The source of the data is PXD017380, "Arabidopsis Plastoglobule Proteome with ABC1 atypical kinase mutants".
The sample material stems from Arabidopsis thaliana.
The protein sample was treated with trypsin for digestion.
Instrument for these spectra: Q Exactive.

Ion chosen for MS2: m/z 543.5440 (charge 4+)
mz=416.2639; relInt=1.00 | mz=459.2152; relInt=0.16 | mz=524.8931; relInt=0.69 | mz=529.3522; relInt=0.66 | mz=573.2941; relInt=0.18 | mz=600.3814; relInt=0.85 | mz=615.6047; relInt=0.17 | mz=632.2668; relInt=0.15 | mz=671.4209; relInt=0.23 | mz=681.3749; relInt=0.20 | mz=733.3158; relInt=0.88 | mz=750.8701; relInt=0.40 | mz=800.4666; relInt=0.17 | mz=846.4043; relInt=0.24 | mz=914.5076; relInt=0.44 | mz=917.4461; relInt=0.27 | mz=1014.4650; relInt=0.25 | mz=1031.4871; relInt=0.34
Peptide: TPGFSGADLANLLNEAAILAGR (confidence 0.90)
Chemical formula: C95H155N27O31
Backbone bonds with an ion: 10 of 21
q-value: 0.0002
Neutral mass: 2170.147 Da
Fragment matches: {"416.2639": "y(4)", "529.3522": "y(5)", "600.3814": "y(6)", "671.4209": "y(7)", "733.3158": "b(8)", "800.4666": "y(8)", "846.4043": "b(9)", "914.5076": "y(9)", "917.4461": "b(10)", "1014.4650": "b(11)-NH3", "1031.4871": "b(11)"}